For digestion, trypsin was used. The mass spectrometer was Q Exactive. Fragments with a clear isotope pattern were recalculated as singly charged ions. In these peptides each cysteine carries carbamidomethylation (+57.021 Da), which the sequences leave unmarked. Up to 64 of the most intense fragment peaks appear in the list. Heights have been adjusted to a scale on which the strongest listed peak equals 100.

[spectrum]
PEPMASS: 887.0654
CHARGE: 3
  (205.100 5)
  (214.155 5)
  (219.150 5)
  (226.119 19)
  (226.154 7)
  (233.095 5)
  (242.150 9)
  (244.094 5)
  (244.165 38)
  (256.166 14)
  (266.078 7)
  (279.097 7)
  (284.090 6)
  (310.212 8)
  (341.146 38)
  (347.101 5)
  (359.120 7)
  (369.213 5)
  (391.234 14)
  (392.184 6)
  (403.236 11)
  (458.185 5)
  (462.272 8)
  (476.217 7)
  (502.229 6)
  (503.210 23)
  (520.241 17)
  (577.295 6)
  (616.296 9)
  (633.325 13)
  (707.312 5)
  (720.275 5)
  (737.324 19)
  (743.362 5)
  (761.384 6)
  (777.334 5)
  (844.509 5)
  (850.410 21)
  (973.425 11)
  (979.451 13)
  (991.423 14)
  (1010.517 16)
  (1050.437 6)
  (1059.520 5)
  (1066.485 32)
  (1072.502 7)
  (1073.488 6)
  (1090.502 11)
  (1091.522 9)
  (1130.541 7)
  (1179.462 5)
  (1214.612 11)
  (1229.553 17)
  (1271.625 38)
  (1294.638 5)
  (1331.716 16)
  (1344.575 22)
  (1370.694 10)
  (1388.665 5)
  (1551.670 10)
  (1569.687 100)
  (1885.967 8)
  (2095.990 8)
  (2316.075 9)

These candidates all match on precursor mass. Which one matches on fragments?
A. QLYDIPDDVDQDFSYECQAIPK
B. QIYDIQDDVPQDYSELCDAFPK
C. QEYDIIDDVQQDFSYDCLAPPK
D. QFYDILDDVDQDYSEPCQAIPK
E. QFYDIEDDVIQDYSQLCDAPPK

B: QIYDIQDDVPQDYSELCDAFPK.

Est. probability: 99%
Fragment assignments:
| m/z | ion |
|---|---|
| 214.16 | a2 |
| 226.12 | int PQ |
| 226.15 | y2-H2O |
| 242.15 | b2 |
| 244.09 | int QD |
| 244.17 | y2 |
| 279.10 | int YD |
| 341.15 | int PQD |
| 347.10 | int CDA |
| 359.12 | int QDD |
| 391.23 | y3 |
| 392.18 | int IYD |
| 458.19 | int QDDV |
| 462.27 | y4 |
| 502.23 | b4-H2O |
| 503.21 | b4-NH3 |
| 520.24 | b4 |
| 577.30 | y5 |
| 616.30 | b5-NH3 |
| 633.33 | b5 |
| 737.32 | y6 |
| 743.36 | b6-H2O |
| 761.38 | b6 |
| 850.41 | y7 |
| 973.43 | b8-H2O |
| 979.45 | y8 |
| 991.42 | b8 |
| 1066.49 | y9 |
| 1072.50 | b9-H2O |
| 1073.49 | b9-NH3 |
| 1090.50 | b9 |
| 1229.55 | y10 |
| 1344.58 | y11 |
| 1551.67 | y13-H2O |
| 1569.69 | y13 |